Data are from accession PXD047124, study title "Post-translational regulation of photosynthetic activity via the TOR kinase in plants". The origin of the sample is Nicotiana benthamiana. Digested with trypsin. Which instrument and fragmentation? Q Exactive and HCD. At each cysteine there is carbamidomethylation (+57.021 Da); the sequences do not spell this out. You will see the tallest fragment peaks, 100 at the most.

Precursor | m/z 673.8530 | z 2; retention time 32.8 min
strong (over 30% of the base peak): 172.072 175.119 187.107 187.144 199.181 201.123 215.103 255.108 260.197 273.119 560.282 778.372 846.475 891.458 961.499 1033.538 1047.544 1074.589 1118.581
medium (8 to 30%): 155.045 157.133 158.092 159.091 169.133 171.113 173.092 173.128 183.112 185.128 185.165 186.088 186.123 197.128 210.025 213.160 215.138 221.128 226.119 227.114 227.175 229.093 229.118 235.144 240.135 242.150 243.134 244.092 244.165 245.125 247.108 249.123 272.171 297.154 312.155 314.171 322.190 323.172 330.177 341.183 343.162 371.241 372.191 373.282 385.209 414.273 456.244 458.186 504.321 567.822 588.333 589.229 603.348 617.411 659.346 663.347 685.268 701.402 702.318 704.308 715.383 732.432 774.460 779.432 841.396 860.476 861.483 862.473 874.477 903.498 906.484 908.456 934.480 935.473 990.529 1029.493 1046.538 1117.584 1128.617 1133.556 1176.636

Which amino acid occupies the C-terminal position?
Arginine, symbol R.

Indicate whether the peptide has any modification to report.
No modification to report.

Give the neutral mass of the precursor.
1345.691 Da, i.e. (m/z − 1.00728) × 2.

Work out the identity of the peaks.
y1 175.119
y9 1033.538
a2 187.107
b2 215.103
y7 891.458
y6 778.372
y5 663.347
b3 314.171
b4 385.209
y3 371.241
b5 456.244
y2 272.171
y1-NH3 158.092

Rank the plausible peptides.
DVVAAIDYEVPR (secure)